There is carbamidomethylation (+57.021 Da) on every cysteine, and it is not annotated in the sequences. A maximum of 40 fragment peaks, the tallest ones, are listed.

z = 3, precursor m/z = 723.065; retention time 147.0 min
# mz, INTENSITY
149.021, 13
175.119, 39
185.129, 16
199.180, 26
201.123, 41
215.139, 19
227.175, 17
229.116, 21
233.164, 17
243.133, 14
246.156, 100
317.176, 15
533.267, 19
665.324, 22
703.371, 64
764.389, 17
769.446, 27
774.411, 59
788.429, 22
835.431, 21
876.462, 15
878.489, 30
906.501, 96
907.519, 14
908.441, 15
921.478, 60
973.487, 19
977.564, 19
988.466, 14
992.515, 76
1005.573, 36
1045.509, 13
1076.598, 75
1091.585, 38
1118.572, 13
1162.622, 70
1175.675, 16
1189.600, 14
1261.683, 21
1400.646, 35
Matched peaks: [(175.12, "y1 +R"), (246.16, "y2 +A"), (533.27, "y5 +TAD"), (703.37, "y7 +GL"), (774.41, "y8 +A"), (921.48, "y9 +F"), (992.52, "y10 +A"), (1091.59, "y11 +V"), (1162.62, "y12 +A"), (1261.68, "y13 +V"), (769.45, "b7"), (906.50, "b8 +H"), (1005.57, "b9 +V"), (1076.60, "b10 +A"), (1175.68, "b11 +V"), (185.13, "int. IA"), (199.18, "int. LL-28"), (201.12, "int. LD-28"), (215.14, "int. LT"), (227.18, "int. LL"), (229.12, "int. LD")]
Proposed peptide: KIALLDDHVAVAFAGLTADAR (0.99)
PTMs: none
Matched intensity: 73%
Species: Schistosoma mansoni
Order not fixed by the main ion series: K1-D7, G15-L16, T17-D19

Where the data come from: The sample is from Schistosoma mansoni. Experimental condition: material: male posterior third (back end); time: adult, 45 days after mouse infection; sex: male. The digestion used trypsin.